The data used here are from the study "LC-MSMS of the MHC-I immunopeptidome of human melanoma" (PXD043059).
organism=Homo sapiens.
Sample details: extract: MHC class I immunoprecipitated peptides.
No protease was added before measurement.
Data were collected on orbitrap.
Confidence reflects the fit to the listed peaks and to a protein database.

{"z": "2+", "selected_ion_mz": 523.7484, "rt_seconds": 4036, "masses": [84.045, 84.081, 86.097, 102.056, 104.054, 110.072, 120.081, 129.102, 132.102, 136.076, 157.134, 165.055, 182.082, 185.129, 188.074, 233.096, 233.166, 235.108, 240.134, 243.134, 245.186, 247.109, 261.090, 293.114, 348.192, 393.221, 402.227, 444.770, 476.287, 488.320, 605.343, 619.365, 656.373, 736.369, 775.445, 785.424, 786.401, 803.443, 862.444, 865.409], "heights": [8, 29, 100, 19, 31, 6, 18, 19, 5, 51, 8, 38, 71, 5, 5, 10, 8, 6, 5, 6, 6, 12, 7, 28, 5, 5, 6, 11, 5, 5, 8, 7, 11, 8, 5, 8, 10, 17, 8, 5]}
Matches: {"MEKSFLEY": 0.90}
Mods: none
Theoretical neutral mass: 1045.4790 Da
Explained intensity: 67%
From protein: Ubiquitin-conjugating enzyme E2 Z (UBE2Z, Q9H832)
Protein positions: 271-278
Protein's organism: Homo sapiens
Interpreted peaks: 182.082 (y1 +Y) | 786.401 (y6) | 261.090 (b2 +ME) | 736.369 (b6) | 865.409 (b7 +E) | 293.114 (y2-H2O) | 233.096 (a2) | 235.108 (internal-SF) | 243.134 (internal-LE) | 348.192 (internal-SFL) | 476.287 (internal-KSFL) | 84.045 (immonium E-H2O) | 84.081 (immonium K-NH3) | 86.097 (immonium L/I) | 102.056 (immonium E) | 104.054 (immonium M) | 120.081 (immonium F) | 136.076 (immonium Y)